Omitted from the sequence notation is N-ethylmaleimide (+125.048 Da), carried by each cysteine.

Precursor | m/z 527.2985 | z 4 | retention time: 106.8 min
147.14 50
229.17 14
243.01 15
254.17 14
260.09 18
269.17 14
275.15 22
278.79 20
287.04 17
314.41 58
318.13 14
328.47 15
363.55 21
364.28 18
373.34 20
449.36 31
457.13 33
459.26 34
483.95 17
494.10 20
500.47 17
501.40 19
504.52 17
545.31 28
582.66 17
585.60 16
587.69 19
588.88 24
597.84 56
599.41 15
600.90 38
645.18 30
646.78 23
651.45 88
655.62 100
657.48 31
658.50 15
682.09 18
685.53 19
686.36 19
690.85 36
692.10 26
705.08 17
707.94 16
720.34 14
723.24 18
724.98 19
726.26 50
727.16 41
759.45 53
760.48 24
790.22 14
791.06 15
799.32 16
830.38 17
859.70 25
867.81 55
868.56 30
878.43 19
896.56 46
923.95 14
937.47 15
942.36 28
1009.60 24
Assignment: (+42.01)-LFRPVAADGQLHTLGDLLK, probability 0.85
Molecular formula: C96H156N26O27
Precursor mass error: +0.7 ppm
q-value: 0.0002
Source protein: Autophagy protein 5 (ATG5, Q9H1Y0)
Position in protein: 202-220
Order not shown by the fragments: F2-R3, G9-Q10, G15-D16
Assigned peaks:
147.14 50 y1
229.17 14 ?
243.01 15 ?
254.17 14 ?
260.09 18 y2
269.17 14 ?
275.15 22 a2
278.79 20 b4++
287.04 17 ?
314.41 58 ?
318.13 14 ?
328.47 15 b5++
363.55 21 ?
364.28 18 ?
373.34 20 y3
449.36 31 ?
457.13 33 ?
459.26 34 b3
483.95 17 ?
494.10 20 ?
500.47 17 ?
501.40 19 ?
504.52 17 ?
545.31 28 y5
582.66 17 ?
585.60 16 ?
587.69 19 ?
588.88 24 ?
597.84 56 y11++
599.41 15 ?
600.90 38 ?
645.18 30 ?
646.78 23 ?
651.45 88 y18+++
655.62 100 y12++
657.48 31 ?
658.50 15 ?
682.09 18 ?
685.53 19 ?
686.36 19 ?
690.85 36 y13++
692.10 26 ?
705.08 17 ?
707.94 16 ?
720.34 14 ?
723.24 18 ?
724.98 19 b13++
726.26 50 y14++
727.16 41 ?
759.45 53 y7
760.48 24 y7 M+1
790.22 14 ?
791.06 15 ?
799.32 16 ?
830.38 17 ?
859.70 25 ?
867.81 55 b16++
868.56 30 ?
878.43 19 ?
896.56 46 y8
923.95 14 b17++
937.47 15 ?
942.36 28 ?
1009.60 24 y9

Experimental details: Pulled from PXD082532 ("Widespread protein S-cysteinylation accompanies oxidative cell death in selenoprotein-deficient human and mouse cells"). Species listed for the study: Homo sapiens and Mus musculus. Experimental condition: extract: in-gel tryptic digest. Cleaved with trypsin. Fragmentation: HCD; instrument: Orbitrap Fusion Lumos. Fragment tolerance: 0.5 m/z.